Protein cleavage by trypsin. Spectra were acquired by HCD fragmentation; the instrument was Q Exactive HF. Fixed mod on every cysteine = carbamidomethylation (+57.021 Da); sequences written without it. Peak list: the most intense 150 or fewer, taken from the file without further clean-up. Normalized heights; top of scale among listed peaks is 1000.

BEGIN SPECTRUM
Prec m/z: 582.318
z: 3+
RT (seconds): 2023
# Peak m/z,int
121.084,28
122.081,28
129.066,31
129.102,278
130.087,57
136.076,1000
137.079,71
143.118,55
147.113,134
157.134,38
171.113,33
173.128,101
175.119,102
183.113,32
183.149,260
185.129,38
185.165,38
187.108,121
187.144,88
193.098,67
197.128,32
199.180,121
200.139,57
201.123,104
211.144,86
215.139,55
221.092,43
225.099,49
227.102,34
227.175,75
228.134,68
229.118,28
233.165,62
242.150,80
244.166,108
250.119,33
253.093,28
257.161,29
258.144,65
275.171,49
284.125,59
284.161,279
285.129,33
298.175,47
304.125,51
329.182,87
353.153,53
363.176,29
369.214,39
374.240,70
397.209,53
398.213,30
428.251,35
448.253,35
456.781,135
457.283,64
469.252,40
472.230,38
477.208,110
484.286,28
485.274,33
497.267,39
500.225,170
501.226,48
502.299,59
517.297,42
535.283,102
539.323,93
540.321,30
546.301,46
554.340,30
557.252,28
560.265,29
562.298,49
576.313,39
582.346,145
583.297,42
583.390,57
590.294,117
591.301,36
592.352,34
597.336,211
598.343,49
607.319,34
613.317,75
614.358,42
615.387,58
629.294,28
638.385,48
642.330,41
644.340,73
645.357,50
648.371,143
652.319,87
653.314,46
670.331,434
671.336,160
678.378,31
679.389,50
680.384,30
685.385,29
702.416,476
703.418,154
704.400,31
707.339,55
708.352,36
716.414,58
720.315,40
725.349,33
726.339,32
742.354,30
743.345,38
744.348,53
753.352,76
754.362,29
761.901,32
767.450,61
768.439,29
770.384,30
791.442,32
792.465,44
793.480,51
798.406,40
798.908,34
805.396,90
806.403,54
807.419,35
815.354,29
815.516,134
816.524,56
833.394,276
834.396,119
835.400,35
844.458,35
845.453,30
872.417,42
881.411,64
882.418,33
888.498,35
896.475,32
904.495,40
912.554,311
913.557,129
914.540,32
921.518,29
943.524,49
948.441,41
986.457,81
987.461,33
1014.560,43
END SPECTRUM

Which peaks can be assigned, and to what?
y1 +K: 147.113
y2 +Q: 275.171
y3 +V: 374.240
y4 +Q: 502.299
y5 +L: 615.387
y6 +S: 702.416
y8 +PI: 912.554
y8++: 456.781
b2 +HS: 225.099
b3 +Q: 353.153
b4 +F: 500.225
b5 +I: 613.317
b6 +G: 670.331
b7 +Y: 833.394
y1-H2O: 129.102
y1-NH3: 130.087
y2-H2O: 257.161
y2-NH3: 258.144
y4-H2O: 484.286
y4-NH3: 485.274
y6-NH3: 685.385
y11-H2O++: 614.358
b6-H2O: 652.319
b6-NH3: 653.314
a4: 472.230
a7: 805.396
precursor-H2O+++: 576.313
int. IG-CO: 143.118
int. IG: 171.113
int. IS-CO: 173.128
int. IS-H2O: 183.113
int. PI-CO: 183.149
int. GY-CO: 193.098
int. QV-CO: 200.139
int. IS: 201.123
int. PI: 211.144
int. GY: 221.092
int. QV: 228.134
int. LQ: 242.150
int. PIS: 298.175
int. SLQ: 329.182
int. SLQV: 428.251
int. PISLQ: 539.323
int. PISLQV: 638.385
imm(Y): 136.076
imm(Y) isotope: 137.079
y8++ isotope: 457.283
b4 isotope: 501.226
int. PISLQ isotope: 540.321
b6 isotope: 671.336
y6 isotope: 703.418
a7 isotope: 806.403
b7 isotope: 834.396
b7 2nd isotope: 835.400
y8 isotope: 913.557

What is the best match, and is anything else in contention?
1. HSQFIGYPISLQVQK [firm]

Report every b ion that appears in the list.
b2, b3, b4, b5, b6 and b7.